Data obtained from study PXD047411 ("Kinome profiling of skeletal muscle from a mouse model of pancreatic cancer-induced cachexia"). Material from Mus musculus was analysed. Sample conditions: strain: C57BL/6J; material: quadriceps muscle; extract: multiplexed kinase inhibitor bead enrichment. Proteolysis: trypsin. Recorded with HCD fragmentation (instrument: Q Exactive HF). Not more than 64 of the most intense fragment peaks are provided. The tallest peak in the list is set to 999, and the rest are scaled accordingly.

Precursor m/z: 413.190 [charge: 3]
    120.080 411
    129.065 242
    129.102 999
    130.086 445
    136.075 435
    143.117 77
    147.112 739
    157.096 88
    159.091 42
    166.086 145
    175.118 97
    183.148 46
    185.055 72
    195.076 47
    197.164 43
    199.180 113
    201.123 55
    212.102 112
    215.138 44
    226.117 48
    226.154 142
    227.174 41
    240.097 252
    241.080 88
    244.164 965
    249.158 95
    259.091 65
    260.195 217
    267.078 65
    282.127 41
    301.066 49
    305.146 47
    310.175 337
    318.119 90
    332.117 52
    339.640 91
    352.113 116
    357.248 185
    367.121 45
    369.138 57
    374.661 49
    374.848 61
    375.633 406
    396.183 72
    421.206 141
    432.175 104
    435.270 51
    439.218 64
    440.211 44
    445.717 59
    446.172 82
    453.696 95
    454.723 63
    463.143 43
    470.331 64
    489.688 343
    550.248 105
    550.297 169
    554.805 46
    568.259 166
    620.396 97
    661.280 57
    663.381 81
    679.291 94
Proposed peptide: DDVVAPDLDLK and a calcium ion in place of two protons (+37.947 Da), position not fixed by the fragments
Match confidence: 0.30
Not ruled out: nothing close
Neutral mass: 1236.548 Da
Peak labels:
y1-H2O: 129.102
y1: 147.112
y1-NH3: 130.086
y2: 260.195
y7-H2O^2: 396.183
y8^2: 454.723
y10^3: 374.848
y8-H2O^2: 445.717